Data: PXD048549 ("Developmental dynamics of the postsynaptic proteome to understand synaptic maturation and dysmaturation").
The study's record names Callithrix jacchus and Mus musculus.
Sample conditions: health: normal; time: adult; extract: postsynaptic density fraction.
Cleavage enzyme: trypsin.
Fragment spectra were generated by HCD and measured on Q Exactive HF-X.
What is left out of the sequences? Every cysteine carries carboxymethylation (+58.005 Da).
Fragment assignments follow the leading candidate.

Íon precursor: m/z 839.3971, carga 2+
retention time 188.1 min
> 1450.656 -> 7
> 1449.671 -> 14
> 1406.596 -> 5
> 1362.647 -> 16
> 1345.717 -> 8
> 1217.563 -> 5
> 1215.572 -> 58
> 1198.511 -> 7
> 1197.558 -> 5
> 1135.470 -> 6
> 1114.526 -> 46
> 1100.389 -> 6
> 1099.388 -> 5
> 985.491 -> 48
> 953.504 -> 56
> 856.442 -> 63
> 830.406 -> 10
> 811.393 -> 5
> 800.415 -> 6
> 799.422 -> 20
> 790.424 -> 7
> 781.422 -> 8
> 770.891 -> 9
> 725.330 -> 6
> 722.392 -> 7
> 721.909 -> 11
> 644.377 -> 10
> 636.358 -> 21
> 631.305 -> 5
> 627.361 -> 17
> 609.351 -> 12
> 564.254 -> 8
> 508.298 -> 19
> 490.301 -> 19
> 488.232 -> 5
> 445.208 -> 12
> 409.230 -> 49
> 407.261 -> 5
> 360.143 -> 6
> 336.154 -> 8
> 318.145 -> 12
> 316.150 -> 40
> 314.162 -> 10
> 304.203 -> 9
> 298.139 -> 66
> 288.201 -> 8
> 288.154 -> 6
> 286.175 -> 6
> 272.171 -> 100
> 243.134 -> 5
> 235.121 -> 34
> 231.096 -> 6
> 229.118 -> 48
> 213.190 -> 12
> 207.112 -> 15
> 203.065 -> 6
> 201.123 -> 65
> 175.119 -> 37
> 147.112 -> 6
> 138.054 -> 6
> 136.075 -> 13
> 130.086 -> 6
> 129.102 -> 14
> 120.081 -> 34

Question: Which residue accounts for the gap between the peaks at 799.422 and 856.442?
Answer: The peaks are 57.020 apart, matching glycine (G) with residue mass 57.021.

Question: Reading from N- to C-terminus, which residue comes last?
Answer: Arginine [R].

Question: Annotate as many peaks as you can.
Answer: 120.081: imm(F) | 136.075: imm(Y) | 175.119: y1 | 201.123: a2 | 229.118: b2 | 231.096: int TE | 235.121: int HP | 272.171: y2 | 288.154: a3 | 298.139: b3-H2O | 316.150: b3 | 318.145: int SFT-H2O | 336.154: int SFT | 409.230: y3 | 445.208: b4-H2O | 508.298: y4 | 636.358: y5 | 799.422: y6 | 856.442: y7 | 985.491: y8 | 1114.526: y9 | 1197.558: y10-H2O | 1215.572: y10 | 1362.647: y11 | 1449.671: y12

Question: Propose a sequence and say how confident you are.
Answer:
1) DLSFTEEGYQVHPR [99%]

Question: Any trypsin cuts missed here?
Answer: Missed cleavages: none.

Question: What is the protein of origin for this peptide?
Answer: Glutamate receptor ionotropic, NMDA 2A (Grin2a, P35436, Mus musculus), residues 347 to 360; the same sequence is also encoded elsewhere (other genes: 1).

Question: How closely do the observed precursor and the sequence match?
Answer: The expected m/z is 839.3970, making the error +0.1 ppm.

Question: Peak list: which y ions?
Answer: y1, y2, y3, y4, y5, y6, y7, y8, y9, y10, y11 and y12.